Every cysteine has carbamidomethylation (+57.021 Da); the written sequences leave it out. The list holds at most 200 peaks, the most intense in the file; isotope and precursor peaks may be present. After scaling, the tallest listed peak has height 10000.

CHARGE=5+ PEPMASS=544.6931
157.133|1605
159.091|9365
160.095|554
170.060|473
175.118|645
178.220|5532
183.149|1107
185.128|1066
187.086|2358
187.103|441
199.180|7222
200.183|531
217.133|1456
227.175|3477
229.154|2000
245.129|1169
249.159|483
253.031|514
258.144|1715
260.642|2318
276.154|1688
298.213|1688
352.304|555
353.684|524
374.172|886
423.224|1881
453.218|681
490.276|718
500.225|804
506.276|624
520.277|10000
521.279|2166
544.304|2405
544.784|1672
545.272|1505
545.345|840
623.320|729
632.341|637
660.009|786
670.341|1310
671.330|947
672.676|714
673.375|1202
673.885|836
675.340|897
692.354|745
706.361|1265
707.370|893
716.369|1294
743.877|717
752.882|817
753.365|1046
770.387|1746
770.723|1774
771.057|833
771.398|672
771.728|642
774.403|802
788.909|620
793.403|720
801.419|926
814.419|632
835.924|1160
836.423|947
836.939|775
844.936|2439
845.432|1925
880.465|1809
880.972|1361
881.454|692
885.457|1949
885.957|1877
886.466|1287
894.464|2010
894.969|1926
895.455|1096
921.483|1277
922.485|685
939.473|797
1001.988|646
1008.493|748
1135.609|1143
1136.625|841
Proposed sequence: LLALYNQGHIK[+114.0429]PHIDSVWPFEK
Confidence: 90%
Elemental formula: C128H191N33O33
Calculated monoisotopic mass: 2718.4282 Da
Precursor mass error: +0.3 ppm
Taxon: Homo sapiens
Order taken from the database: Y5-V17, E21-K22
Fragment annotation:
m/z 276.154: y2
m/z 423.224: y3
m/z 520.277: y4
m/z 260.642: y4++
m/z 706.361: y5
m/z 353.684: y5++
m/z 770.387: y18+++
m/z 227.175: b2
m/z 298.213: b3
m/z 258.144: y2-H2O
m/z 199.180: a2
m/z 157.133: int(LA-CO)
m/z 185.128: int(LA)
m/z 217.133: int(PF-CO)
m/z 245.129: int(PF)
m/z 374.172: int(PFE)
m/z 159.091: immonium W
m/z 160.095: immonium W isotope
m/z 200.183: a2 isotope
m/z 521.279: y4 isotope
m/z 707.370: y5 isotope
m/z 770.723: y18+++ isotope
m/z 771.057: y18+++ 2nd isotope
m/z 771.398: y18+++ 3rd isotope

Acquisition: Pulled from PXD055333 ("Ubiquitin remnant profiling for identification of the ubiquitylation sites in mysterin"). organism=Homo sapiens. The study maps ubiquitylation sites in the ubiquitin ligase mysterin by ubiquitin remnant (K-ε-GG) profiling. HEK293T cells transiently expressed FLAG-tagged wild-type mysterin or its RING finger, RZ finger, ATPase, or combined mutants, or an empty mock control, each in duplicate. Sample details: strain: HEK293T; material: cells; genotype: mysterin RING finger mutant (H4014N) overexpression; extract: K-ε-GG ubiquitin remnant peptide enrichment. For digestion, trypsin was used. The mass spectrometer used was Orbitrap Fusion Lumos, with HCD as the fragmentation method.